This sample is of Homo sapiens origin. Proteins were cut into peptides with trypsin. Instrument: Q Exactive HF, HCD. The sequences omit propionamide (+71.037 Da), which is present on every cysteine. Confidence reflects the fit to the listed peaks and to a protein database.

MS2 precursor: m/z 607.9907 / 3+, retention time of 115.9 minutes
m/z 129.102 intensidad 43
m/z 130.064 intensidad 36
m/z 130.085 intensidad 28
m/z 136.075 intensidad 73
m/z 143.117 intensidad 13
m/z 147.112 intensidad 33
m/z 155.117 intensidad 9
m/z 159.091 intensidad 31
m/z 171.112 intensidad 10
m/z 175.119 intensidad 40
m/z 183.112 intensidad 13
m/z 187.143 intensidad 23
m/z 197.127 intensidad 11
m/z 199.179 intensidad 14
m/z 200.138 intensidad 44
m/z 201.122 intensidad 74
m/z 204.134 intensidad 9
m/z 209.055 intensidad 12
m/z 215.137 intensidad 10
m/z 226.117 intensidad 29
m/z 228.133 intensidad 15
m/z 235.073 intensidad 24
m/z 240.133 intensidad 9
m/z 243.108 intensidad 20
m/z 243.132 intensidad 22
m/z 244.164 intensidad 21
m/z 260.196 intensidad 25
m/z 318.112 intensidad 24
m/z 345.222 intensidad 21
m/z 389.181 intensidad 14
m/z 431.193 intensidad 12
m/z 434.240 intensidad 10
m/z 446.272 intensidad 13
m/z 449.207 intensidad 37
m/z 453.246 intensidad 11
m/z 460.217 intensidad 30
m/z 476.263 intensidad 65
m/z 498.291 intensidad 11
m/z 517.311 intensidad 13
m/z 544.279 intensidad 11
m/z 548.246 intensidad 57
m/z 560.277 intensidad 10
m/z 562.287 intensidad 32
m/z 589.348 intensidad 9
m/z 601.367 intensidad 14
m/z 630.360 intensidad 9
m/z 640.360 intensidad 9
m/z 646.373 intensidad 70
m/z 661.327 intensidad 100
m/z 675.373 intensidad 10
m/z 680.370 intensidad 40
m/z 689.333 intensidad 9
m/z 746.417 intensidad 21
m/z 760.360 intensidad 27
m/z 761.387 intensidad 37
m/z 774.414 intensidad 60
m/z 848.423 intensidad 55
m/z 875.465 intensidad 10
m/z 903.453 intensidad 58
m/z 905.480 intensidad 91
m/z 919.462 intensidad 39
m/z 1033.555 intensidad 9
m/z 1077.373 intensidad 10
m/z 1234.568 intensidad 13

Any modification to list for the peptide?
Yes, modified as follows: oxidation on M1.

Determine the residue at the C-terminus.
Lysine, i.e. K.

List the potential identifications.
M[+15.9949]STLLINQPQYAWLK
Confidence in the match: 99%
Next best: -

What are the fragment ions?
147.112 (y1), 260.196 (y2), 446.272 (y3), 517.311 (y4), 680.370 (y5), 905.480 (y7), 453.246 (y7 2+), 1033.555 (y8), 235.073 (b2), 449.207 (b4), 562.287 (b5), 675.373 (b6), 129.102 (y1-H2O), 130.085 (y1-NH3), 318.112 (b3-H2O), 431.193 (b4-H2O), 498.291 (b5-CH4SO), 544.279 (b5-H2O), 389.181 (internal PQY), 460.217 (internal PQYA), 136.075 (imm. Y), 159.091 (imm. W)